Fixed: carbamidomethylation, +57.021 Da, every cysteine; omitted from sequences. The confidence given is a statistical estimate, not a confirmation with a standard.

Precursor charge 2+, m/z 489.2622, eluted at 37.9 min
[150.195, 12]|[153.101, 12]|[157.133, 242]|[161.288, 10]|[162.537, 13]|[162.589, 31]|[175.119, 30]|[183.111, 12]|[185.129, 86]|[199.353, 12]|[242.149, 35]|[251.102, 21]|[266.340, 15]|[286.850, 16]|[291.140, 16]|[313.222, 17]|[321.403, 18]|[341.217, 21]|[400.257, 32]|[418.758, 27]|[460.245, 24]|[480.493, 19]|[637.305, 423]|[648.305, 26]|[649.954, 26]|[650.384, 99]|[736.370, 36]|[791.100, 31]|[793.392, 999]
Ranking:
1. AIGVSNFNR (confidence 98%)
Modifications: none | Formula: C42H68N14O13 | Mass error: +0.8 ppm | Neutral mass: 976.510 Da | Order not fixed by the main ion series: A1-I2, S5-N8
Marked peaks: 157.133 (a2) | 175.119 (y1) | 185.129 (b2) | 242.149 (b3) | 313.222 (a4) | 341.217 (b4) | 637.305 (y5) | 736.370 (y6) | 793.392 (y7)

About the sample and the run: The analysed material came from Carassius carassius. Recorded for this sample: material: brain; extract: phosphopeptides (TiO2 enrichment). Digestion was done with trypsin. Data were collected on Q Exactive.